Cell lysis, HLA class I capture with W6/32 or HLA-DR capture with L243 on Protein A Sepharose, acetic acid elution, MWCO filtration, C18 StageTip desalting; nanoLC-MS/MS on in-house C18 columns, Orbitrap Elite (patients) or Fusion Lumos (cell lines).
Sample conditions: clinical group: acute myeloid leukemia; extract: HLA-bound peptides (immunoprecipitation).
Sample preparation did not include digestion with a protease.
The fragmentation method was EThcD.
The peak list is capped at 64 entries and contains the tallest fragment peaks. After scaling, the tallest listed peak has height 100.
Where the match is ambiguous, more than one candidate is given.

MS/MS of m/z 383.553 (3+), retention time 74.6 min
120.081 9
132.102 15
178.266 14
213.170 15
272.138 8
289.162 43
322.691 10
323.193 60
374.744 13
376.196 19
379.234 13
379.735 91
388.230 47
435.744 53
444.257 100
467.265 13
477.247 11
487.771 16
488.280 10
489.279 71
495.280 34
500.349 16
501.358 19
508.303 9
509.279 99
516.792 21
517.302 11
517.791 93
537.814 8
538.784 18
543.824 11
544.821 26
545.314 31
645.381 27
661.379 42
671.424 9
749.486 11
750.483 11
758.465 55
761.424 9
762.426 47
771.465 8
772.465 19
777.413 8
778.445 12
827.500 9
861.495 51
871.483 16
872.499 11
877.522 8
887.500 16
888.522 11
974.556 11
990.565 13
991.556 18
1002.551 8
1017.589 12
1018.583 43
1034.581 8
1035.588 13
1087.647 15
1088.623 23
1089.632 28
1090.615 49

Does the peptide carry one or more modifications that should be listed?
The answer is no.

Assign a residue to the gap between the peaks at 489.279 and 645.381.
The spacing of 156.102 matches arginine (R), whose residue mass is 156.101.

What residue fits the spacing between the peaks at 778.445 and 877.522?
The gap equals 99.077 and corresponds to valine (V), which has a residue mass of 99.068.

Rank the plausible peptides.
DRVTRLEFL
Conf.: very high, 99%

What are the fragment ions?
120.081: imm F, 132.102: y1, 272.138: b2, 289.162: c2, 323.193: c5++, 379.735: c6++, 388.230: c3, 435.744: b7++, 444.257: c7++, 489.279: c4, 508.303: y8-H2O++, 509.279: b8++, 517.791: c8++, 645.381: c5, 661.379: z5, 758.465: c6, 761.424: y6-NH3, 762.426: z6, 778.445: y6, 861.495: z7, 877.522: y7, 887.500: c7, 1017.589: z8, 1034.581: c8

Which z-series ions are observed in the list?
z5, z6, z7 and z8.

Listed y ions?
y1, y6 and y7.

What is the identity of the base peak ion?
At m/z 444.257 the ion is c7++, which denotes the first 7 residues (DRVTRLE), charge 2+.

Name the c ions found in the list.
c2, c3, c4, c5, c6, c7 and c8.